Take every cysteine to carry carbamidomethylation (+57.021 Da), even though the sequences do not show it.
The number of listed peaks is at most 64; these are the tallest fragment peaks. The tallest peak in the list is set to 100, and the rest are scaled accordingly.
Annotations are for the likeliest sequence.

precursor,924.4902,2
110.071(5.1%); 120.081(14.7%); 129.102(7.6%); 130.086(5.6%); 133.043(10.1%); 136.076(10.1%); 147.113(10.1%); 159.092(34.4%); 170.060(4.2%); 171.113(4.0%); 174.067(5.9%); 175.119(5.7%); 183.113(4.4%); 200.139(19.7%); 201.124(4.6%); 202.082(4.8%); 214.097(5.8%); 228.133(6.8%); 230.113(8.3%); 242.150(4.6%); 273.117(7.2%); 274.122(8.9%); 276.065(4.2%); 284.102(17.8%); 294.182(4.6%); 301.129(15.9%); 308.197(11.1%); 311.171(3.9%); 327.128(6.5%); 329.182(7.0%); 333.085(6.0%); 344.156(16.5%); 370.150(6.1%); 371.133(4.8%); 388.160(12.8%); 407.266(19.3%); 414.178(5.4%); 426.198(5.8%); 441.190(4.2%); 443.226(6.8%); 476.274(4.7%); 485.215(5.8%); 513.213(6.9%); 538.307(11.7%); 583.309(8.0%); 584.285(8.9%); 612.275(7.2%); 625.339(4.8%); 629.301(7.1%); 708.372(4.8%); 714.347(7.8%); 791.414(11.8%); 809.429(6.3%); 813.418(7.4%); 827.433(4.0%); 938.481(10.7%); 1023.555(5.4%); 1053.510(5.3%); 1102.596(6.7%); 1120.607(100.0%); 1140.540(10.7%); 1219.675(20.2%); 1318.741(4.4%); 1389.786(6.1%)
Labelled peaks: 1120.607 -> y10+, 159.092 -> imm W, 1219.675 -> y11+, 407.266 -> internal-VPPI, 284.102 -> b2-NH3+, 344.156 -> internal-NSAA, 301.129 -> b2+, 120.081 -> imm F, 388.160 -> b3+, 538.307 -> internal-PPIVM, 308.197 -> internal-PPI, 147.113 -> y1+, 230.113 -> internal-SAA, 583.309 -> y5+, 714.347 -> y6+, 129.102 -> y1-H2O+, 813.418 -> y7+, 612.275 -> b6-NH3+, 273.117 -> internal-NSA, 629.301 -> b6+, 329.182 -> internal-SAAV, 513.213 -> b5-NH3+, 1102.596 -> y10-H2O+, 370.150 -> b3-H2O+, 1389.786 -> y13+, 130.086 -> y1-NH3+, 1023.555 -> y9+, 202.082 -> internal-NS, 625.339 -> internal-PPIVMS, 371.133 -> b3-NH3+, 294.182 -> y2+, 242.150 -> internal-AAV, 1318.741 -> y12+, 441.190 -> b4-H2O+, 171.113 -> internal-AV
ID: WNSAAVVPPIVMSTTFK (very high, 99%)
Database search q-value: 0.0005 | Protein: cystathionine gamma-lyase (LOC118272150, A0A2H1VG61) | Residues: 27-43 | Neutral mass: 1846.966 Da | Order not shown by the fragments: W1-N2, P9-I10, S13-T15

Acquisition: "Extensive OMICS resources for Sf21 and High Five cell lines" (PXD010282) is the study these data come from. Species in the dataset: Spodoptera frugiperda and Trichoplusia ni. Sample details: strain: Sf21; material: cells; extract: tryptic peptides, high pH reversed-phase prefractionated; method: MaxQuant Andromeda peak list, HCD FTMS. Peptides were generated by digestion with trypsin. The software merged each recognised isotope cluster into one peak at charge 1.